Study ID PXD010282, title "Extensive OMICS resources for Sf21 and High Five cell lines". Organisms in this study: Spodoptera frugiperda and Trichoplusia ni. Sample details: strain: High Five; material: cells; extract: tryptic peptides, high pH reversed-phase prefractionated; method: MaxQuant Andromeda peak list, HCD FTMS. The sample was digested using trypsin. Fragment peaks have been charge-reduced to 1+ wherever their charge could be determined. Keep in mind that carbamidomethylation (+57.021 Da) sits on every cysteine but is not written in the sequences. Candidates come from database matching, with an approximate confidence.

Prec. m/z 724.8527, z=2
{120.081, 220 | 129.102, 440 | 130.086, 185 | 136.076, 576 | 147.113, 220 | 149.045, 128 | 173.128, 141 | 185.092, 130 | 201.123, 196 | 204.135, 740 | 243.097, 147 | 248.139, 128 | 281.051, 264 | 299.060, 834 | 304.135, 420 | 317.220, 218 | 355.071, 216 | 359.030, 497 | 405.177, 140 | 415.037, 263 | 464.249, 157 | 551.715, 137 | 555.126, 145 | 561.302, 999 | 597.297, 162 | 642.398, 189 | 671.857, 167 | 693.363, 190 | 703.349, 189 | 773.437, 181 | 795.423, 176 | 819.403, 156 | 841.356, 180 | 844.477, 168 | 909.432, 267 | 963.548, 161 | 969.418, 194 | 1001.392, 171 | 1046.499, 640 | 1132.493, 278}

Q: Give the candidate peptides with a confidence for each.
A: [Carbamyl]-LM[Oxidation]VHNWEYLGK, 85%

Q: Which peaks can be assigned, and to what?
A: 129.102 a1 | 130.086 y1-NH3 | 136.076 immonium Y | 147.113 y1 | 204.135 y2 | 304.135 b2 | 317.220 y3 | 909.432 y7 | 969.418 b7 | 1046.499 y8 | 1132.493 b8

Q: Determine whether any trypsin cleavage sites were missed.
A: No missed cleavages.

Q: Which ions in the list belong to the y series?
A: y1, y2, y3, y7 and y8.